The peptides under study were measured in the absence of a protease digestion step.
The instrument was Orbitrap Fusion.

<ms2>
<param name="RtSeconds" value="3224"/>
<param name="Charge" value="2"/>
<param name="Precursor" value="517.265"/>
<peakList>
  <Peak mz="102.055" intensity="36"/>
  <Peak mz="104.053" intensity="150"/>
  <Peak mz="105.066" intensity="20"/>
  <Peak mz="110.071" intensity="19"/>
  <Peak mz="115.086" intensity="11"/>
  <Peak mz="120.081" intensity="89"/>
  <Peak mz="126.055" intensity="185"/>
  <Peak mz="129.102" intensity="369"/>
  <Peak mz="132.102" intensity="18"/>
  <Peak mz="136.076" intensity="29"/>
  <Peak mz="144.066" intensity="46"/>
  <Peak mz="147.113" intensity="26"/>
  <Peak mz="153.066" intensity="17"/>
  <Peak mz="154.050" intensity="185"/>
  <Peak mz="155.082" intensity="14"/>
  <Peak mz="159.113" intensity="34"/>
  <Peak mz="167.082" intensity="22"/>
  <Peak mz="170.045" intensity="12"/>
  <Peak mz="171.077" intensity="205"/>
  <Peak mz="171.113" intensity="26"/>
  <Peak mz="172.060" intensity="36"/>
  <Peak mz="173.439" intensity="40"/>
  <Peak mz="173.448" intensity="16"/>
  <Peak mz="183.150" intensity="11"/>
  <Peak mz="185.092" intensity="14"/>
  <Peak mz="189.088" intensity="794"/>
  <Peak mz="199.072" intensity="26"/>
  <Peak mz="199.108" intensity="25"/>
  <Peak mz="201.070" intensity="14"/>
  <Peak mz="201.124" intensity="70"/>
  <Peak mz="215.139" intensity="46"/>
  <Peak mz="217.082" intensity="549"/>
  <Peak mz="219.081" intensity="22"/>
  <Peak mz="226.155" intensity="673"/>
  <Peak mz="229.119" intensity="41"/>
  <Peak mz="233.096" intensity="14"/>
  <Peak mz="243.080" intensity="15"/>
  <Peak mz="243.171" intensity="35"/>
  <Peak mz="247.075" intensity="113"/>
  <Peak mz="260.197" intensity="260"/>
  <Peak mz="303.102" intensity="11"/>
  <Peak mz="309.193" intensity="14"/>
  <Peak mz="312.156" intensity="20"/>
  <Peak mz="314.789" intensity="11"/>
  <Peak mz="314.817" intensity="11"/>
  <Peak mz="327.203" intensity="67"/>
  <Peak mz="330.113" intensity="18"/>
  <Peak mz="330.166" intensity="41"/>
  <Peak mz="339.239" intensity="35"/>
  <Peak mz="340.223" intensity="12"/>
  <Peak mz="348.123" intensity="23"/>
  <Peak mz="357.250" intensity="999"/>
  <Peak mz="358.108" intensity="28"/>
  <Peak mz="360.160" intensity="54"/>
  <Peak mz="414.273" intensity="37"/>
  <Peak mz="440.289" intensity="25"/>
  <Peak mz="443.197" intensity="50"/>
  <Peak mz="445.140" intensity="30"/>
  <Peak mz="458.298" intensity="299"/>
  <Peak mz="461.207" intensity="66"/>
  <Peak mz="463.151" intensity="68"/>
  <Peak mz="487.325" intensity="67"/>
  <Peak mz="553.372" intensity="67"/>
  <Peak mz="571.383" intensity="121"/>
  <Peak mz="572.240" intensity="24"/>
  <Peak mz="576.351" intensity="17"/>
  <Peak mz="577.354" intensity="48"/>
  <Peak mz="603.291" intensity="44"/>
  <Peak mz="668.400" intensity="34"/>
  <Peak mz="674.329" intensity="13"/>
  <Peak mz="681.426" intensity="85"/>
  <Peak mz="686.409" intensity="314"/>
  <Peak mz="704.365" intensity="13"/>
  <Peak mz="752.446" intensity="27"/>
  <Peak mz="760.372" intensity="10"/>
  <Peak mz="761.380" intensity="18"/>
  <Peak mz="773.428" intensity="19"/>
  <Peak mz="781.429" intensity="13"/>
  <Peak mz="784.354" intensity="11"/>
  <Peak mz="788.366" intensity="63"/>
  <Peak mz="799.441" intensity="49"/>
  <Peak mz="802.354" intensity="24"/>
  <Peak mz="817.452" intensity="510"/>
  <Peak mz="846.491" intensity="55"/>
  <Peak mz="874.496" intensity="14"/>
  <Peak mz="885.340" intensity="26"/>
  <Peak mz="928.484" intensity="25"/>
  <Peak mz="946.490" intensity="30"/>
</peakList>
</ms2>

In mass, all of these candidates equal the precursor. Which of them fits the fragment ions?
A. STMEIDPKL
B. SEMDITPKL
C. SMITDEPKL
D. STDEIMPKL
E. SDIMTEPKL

B
Matches among the b and y ions: 5 for A, 11 for B, 5 for C, 5 for D and 4 for E.

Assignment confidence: 99%
Ion assignments: 132.102 [y1+ +L]; 260.197 [y2+ +K]; 357.250 [y3+ +P]; 458.298 [y4+ +T]; 571.383 [y5+ +I]; 686.409 [y6+ +D]; 817.452 [y7+ +M]; 946.490 [y8+ +E]; 217.082 [b2+ +SE]; 348.123 [b3+ +M]; 463.151 [b4+ +D]; 243.171 [y2-NH3+]; 339.239 [y3-H2O+]; 340.223 [y3-NH3+]; 440.289 [y4-H2O+]; 553.372 [y5-H2O+]; 668.400 [y6-H2O+]; 799.441 [y7-H2O+]; 928.484 [y8-H2O+]; 199.072 [b2-H2O+]; 330.113 [b3-H2O+]; 445.140 [b4-H2O+]; 189.088 [a2+]; 171.113 [internal-TP-CO]; 199.108 [internal-TP]; 201.124 [internal-DI-CO]; 215.139 [internal-IT]; 219.081 [internal-MD-CO]; 226.155 [internal-PK]; 229.119 [internal-DI]; 247.075 [internal-MD]; 309.193 [internal-TPK-H2O]; 312.156 [internal-DIT-H2O]; 327.203 [internal-TPK]; 330.166 [internal-DIT]; 360.160 [internal-MDI]; 461.207 [internal-MDIT]; 102.055 [immonium E]; 104.053 [immonium M]